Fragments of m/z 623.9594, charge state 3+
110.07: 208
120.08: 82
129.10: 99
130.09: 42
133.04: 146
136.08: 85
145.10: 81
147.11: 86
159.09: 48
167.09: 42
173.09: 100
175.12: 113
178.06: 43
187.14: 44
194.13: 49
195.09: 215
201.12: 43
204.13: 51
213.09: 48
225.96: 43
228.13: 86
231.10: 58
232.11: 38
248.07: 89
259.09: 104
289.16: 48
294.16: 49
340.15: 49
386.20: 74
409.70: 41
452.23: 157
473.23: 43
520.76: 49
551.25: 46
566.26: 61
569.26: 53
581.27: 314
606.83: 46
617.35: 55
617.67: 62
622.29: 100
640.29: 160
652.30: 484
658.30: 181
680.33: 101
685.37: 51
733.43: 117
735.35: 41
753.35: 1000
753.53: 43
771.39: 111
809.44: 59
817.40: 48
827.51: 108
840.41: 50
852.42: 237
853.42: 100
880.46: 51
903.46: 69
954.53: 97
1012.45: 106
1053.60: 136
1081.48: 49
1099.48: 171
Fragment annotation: y1+ = 175.12 | y2+ = 289.16 | y3+ = 452.23 | y4+ = 581.27 | y5+ = 652.30 | y6+ = 753.35 | y7+ = 852.42 | y8+ = 1012.45 | y9+ = 1099.48 | b2+ = 259.09 | b6+ = 658.30 | b7+ = 771.39 | y6-H2O+ = 735.35 | y9-H2O+ = 1081.48 | b3-H2O+ = 340.15 | b5-H2O+ = 569.26 | b6-H2O+ = 640.29 | b8-H2O+ = 840.41 | a2+ = 231.10 | internal-TA-CO = 145.10 | internal-TA = 173.09 | internal-IS = 201.12 | internal-VQ = 228.13 | internal-SC(cam) = 248.07 | immonium C(cam) = 133.04 | immonium Y = 136.08
Suggested sequence: EEVQTAISC(cam)VTAEYNR
Match confidence: firm
PTMs: carbamidomethylation on C9
Formula: C77H124N22O30S
Monoisotopic mass: 1868.8574 Da
Precursor error: -0.6 ppm
Intensity explained: 60%
Bond coverage: 11 of 15
Measured neutral mass: 1868.856 Da

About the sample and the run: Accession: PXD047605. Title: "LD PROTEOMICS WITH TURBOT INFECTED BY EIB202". The sample originates from Scophthalmus maximus. Recorded for this sample: material: liver lipid droplets; time: 48 hours post-injection; treatment: PBS injection (control). Enzymatic digestion was performed using trypsin. Run on Q Exactive HF, fragmented with HCD.